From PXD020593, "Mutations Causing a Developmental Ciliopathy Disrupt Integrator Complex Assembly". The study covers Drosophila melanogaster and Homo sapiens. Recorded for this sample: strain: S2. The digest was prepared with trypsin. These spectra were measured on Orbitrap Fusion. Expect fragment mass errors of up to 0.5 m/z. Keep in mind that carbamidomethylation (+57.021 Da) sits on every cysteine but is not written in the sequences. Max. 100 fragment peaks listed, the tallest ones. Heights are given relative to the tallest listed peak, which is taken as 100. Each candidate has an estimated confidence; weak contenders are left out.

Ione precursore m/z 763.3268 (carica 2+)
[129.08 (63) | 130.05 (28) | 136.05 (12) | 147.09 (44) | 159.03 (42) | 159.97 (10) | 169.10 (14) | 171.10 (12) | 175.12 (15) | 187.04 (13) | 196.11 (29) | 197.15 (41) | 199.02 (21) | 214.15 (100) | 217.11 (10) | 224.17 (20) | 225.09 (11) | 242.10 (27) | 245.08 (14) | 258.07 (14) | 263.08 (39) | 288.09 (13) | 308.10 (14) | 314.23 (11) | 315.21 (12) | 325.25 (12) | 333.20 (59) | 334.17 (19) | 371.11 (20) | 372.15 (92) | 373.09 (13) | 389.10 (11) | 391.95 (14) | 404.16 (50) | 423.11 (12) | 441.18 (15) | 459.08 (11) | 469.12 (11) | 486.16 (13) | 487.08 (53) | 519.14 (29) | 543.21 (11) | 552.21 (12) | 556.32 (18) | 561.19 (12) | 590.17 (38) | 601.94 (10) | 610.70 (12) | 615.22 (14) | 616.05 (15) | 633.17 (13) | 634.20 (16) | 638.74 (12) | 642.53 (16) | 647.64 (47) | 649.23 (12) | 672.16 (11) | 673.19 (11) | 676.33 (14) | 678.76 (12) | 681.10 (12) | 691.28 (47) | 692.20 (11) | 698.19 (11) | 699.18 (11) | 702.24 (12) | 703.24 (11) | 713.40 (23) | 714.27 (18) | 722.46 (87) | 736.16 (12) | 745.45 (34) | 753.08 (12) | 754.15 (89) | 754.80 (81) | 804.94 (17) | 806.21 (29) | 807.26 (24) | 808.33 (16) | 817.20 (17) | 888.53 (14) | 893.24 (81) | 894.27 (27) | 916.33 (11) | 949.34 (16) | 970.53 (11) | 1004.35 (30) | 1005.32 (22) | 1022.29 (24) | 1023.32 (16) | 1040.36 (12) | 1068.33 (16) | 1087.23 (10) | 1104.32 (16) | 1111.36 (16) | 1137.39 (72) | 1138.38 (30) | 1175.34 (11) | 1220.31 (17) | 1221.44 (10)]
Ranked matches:
1. QIM[+15.9949]DESDTADAWK (secure, 99%)
Molecular formula: C63H96N16O26S
Theoretical neutral mass: 1524.6402 Da
Intensity explained: 49%
Backbone bonds with an ion: 12 of 12
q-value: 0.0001
From protein: Integrator complex subunit 10 (IntS10, Q9VZM7)
Position in protein: 206-218
Protein's organism: Drosophila melanogaster
Observed mass: 1524.639 Da
Order taken from the database: none
Peak identities: y1-18 at 129.08; y1 at 147.09; imm W at 159.03; a2 at 214.15; b2 at 242.10; y2 at 333.20; b3-18 at 371.11; b3-17 at 372.15; b3-17 isotope at 373.09; b3 at 389.10; y3 at 404.16; b4-18 at 486.16; b4-17 at 487.08; y4 at 519.14; y5 at 590.17; b5-18 at 615.22; b5 at 633.17; y6 at 691.28; y6 isotope at 692.20; y12^2+ at 699.18; b6-18 at 702.24; prec-18^2+ at 754.15; y7 at 806.21; b7-18 at 817.20; y8 at 893.24; y8 isotope at 894.27; y9 at 1022.29; y9 isotope at 1023.32; b10-18 at 1104.32; y10 at 1137.39; y10 isotope at 1138.38; b11-18 at 1175.34